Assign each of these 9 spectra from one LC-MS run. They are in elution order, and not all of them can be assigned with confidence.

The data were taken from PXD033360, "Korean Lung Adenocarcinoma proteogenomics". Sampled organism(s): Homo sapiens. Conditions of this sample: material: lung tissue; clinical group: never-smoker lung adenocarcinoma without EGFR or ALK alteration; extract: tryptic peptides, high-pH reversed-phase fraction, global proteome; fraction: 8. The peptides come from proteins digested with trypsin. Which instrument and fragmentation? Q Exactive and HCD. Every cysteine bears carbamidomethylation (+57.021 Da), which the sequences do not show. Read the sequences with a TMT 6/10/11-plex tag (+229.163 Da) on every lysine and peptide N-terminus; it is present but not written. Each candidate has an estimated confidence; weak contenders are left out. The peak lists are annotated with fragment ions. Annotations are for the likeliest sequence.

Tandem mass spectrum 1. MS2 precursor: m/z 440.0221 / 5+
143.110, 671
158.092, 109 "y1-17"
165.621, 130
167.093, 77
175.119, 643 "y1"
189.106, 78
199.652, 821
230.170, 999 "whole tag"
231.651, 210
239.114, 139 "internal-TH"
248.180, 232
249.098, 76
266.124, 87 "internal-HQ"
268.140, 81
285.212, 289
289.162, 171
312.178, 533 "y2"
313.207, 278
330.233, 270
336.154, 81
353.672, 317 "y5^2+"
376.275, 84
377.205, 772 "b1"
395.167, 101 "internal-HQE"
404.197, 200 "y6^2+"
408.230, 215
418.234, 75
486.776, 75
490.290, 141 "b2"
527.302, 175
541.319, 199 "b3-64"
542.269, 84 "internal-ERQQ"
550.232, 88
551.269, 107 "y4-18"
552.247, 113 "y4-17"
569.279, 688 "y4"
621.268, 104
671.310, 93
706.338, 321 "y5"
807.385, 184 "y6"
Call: M[Oxidation]IDERQQELTHQEHR at M+1 - 98%

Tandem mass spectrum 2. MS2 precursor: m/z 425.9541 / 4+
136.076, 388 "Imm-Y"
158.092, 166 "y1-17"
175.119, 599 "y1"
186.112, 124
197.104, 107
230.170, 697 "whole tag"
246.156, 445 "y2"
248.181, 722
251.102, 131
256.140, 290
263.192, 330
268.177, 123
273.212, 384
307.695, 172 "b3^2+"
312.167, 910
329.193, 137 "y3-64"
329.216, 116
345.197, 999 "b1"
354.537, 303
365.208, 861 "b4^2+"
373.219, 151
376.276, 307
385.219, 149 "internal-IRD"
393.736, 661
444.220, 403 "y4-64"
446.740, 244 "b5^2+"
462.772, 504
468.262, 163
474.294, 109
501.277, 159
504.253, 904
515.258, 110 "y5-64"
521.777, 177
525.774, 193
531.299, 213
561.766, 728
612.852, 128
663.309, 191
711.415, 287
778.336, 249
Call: DIRDYNDADM[Oxidation]AR at M+1 - 80%; else DIRDYN[Deamidated]DADM[Oxidation]AR - 15%

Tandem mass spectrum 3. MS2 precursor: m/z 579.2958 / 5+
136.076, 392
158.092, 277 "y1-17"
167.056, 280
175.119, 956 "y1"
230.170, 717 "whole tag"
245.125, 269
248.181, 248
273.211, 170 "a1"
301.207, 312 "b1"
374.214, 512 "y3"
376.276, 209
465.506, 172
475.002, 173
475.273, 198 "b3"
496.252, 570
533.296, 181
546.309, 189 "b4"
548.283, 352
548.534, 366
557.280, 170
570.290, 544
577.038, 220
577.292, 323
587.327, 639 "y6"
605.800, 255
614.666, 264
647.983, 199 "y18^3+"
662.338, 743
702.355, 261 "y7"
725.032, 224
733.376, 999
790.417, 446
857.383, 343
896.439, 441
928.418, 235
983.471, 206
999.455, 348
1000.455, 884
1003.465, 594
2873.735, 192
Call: ASSATFRPVIRGDRDESDDGGVAQR at M+1 - 90%

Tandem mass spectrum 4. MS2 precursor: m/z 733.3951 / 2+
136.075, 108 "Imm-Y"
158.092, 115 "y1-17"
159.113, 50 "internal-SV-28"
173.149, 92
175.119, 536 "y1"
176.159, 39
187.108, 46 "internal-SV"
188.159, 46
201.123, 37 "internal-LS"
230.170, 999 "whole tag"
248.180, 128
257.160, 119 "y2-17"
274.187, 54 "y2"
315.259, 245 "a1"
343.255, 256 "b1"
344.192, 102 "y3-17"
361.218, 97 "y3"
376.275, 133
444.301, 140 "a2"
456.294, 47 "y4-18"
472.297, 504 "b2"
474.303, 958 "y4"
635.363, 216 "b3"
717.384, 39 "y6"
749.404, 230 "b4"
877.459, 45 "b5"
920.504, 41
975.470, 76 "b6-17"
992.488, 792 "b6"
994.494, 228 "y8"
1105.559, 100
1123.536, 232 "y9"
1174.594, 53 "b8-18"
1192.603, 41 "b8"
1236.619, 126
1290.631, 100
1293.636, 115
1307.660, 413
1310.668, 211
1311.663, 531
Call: LEYNQDLSVR - 99%

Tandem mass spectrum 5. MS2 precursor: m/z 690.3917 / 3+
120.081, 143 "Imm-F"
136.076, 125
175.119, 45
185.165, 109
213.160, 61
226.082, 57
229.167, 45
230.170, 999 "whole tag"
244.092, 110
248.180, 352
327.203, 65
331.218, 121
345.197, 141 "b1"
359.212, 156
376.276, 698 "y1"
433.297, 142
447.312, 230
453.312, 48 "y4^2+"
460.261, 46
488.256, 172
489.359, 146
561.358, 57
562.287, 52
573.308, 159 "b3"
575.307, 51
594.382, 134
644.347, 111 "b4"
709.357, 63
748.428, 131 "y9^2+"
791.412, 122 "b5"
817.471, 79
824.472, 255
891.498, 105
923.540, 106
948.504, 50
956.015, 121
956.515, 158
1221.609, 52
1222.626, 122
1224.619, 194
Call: DLDAFENETAKK at M+1 - 98%

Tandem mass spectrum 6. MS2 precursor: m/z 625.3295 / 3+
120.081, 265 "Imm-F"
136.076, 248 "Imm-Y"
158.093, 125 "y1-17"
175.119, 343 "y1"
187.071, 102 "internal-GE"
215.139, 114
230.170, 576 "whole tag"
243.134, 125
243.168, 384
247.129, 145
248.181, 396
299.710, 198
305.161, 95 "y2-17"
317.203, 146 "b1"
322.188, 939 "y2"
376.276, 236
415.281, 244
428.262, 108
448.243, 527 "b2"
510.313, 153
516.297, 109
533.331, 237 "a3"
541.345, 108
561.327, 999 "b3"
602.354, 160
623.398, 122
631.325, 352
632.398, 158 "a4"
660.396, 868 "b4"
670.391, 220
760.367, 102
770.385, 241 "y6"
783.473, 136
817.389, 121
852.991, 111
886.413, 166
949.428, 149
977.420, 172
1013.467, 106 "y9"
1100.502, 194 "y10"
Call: SMLVISGGEGYIDFR at M+1 - 99%

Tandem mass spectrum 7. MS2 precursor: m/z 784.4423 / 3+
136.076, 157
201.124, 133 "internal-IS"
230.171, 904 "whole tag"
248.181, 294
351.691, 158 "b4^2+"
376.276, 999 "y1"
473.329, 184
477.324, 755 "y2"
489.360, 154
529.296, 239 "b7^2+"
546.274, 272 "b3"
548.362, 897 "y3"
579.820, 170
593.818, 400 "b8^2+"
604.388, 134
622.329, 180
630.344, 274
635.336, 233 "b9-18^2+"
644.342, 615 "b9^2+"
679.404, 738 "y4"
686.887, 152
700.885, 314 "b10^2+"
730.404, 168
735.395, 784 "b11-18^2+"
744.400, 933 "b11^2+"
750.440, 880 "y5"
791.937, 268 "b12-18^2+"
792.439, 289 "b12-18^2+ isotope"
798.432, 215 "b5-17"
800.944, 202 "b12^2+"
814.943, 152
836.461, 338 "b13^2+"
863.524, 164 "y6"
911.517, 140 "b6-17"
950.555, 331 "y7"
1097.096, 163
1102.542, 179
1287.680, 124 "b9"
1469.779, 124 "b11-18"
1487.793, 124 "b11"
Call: NSDRLIEETISIAMATK at M+1 - 99%

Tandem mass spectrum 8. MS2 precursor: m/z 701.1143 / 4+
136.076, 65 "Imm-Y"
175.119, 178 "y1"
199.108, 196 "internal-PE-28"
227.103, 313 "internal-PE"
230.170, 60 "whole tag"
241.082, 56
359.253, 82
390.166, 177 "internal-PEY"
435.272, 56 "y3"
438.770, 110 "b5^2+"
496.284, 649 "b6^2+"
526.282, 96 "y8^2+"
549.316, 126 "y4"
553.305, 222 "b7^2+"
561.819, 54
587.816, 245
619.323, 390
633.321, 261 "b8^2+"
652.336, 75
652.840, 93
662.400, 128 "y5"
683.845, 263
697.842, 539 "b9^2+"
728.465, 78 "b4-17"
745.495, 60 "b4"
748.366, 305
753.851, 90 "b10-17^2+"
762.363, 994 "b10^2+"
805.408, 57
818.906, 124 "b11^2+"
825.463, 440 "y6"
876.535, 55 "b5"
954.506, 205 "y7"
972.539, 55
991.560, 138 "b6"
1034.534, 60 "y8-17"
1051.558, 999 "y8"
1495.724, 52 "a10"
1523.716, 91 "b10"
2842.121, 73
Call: RVFIMDNCEELIPEYLNFIR at M+1 - 99%

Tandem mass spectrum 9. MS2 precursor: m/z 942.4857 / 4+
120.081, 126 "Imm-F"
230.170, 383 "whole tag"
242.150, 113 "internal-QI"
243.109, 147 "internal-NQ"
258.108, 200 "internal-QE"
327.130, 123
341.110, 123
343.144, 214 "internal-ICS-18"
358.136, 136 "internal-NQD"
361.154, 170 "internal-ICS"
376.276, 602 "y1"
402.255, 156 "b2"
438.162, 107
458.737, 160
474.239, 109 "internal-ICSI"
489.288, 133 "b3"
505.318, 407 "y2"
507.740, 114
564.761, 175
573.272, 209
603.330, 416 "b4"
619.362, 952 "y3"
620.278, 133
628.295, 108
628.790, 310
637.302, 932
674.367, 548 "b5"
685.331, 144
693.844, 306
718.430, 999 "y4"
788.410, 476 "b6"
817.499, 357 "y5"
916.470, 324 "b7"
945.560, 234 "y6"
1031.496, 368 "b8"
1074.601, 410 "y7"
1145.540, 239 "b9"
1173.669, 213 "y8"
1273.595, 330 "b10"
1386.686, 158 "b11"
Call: ATSNANQDNQICSILLQENTFVEQVVNEK at M+2 - 95%